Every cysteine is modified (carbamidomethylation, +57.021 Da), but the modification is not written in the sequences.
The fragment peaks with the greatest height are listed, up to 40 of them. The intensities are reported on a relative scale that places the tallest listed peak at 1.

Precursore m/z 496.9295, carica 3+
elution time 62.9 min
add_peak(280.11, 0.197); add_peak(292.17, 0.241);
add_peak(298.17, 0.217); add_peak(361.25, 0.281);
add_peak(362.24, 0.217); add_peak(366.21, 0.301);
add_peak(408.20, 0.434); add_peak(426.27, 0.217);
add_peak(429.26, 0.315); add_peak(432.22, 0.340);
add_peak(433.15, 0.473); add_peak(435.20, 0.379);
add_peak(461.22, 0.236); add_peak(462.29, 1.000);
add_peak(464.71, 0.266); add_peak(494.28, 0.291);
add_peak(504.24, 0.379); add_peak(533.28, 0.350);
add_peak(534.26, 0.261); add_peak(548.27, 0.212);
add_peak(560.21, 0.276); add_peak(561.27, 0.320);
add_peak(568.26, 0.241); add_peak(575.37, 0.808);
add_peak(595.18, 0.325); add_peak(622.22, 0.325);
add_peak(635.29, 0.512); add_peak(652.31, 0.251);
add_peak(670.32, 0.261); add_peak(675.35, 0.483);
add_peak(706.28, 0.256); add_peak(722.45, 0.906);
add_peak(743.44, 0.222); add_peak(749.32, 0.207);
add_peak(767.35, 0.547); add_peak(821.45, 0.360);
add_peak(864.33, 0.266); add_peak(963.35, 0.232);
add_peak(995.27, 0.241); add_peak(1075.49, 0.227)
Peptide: KYTQMDFLTTIK [very high]
Measured neutral mass: 1487.767 Da
Peak labels:
361.25: y(3)
462.29: y(4)
575.37: y(5)
722.45: y(6)
292.17: b(2)
652.31: b(5)
767.35: b(6)
504.24: b(4)-NH3
635.29: b(5)-NH3
749.32: b(6)-H2O

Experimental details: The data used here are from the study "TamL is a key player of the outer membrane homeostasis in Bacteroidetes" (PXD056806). organism=Flavobacterium johnsoniae. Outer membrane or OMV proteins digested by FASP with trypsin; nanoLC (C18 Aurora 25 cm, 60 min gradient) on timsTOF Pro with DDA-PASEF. Conditions of this sample: medium: CYE medium. Digestion protease: trypsin. The experiment used timsTOF Pro as its mass spectrometer.